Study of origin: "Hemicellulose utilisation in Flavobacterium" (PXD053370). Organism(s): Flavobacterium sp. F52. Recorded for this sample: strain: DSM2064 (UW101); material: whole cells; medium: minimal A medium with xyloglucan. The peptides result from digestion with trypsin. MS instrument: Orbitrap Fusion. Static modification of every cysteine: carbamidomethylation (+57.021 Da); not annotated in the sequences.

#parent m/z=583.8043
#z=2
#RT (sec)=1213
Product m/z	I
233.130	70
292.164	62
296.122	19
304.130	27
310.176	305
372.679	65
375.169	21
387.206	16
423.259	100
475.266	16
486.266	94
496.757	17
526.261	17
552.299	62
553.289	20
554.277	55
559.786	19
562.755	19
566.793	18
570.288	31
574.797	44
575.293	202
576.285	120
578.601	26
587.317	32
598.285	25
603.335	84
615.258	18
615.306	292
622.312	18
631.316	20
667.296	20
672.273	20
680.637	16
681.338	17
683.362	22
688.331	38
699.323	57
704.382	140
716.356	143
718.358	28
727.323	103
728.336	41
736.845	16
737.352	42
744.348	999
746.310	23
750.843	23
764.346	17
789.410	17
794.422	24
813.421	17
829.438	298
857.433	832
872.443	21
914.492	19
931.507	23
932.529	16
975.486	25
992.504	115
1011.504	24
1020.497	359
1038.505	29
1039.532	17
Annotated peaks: 310.176 y2+ | 423.259 y3+ | 552.299 y4+ | 681.338 y5+ | 794.422 y6+ | 486.266 b4+ | 615.306 b5+ | 744.348 b6+ | 372.679 b6++ | 857.433 b7+ | 1020.497 b8+ | 292.164 y2-H2O+ | 598.285 b5-NH3+ | 727.323 b6-NH3+ | 716.356 a6+ | 829.438 a7+ | 992.504 a8+ | 574.797 precursor-H2O++ | 575.293 precursor-NH3++
Putative peptide: RSEIEELYK, 99%
Modifications: none
Chemical formula: C51H83N13O18
Monoisotopic mass: 1165.5979 Da
Precursor error: -3.3 ppm
Intensity explained: 75%
Cleavages seen: 6 of 8
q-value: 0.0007
Precursor neutral mass: 1165.594 Da